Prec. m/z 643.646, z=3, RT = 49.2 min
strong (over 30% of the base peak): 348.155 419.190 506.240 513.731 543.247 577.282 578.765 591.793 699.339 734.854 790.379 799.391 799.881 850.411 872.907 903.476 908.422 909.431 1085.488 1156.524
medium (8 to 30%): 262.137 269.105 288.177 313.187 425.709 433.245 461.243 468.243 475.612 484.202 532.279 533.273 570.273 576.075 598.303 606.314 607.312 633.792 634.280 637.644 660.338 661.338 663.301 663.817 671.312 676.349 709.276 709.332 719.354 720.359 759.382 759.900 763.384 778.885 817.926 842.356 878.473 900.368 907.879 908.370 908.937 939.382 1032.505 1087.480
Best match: IAFEALQAPAC[Carbamidomethyl]HENMVK
How sure: fairly confident, 90%
Other possibilities: none
Molecular formula: C84H133N23O25S2
Calculated mass: 1927.9284 Da
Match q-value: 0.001
Order not shown by the fragments: F3-E4, L6-Q7, P9-K17
Annotation:
1085.488 y9
543.247 y9++
1156.524 y10 +A
578.765 y10++
699.339 y12++ +LQ
734.854 y13++ +A
872.907 y15++ +FE
908.422 y16++ +A
461.243 b4
532.279 b5 +A
900.368 y7-NH3
633.792 y11-H2O++
634.280 y11-NH3++
790.379 y14-H2O++
433.245 a4
637.644 prec-H2O+++
313.187 int(ALQ)
348.155 int(AFE)
419.190 int(AFEA)
709.276 int(PAC[Carbamidomethyl]HEN)

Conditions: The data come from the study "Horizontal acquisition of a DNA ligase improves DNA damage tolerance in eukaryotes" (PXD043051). Organism: Adineta vaga. Digestion: trypsin. Instrument: timsTOF Pro.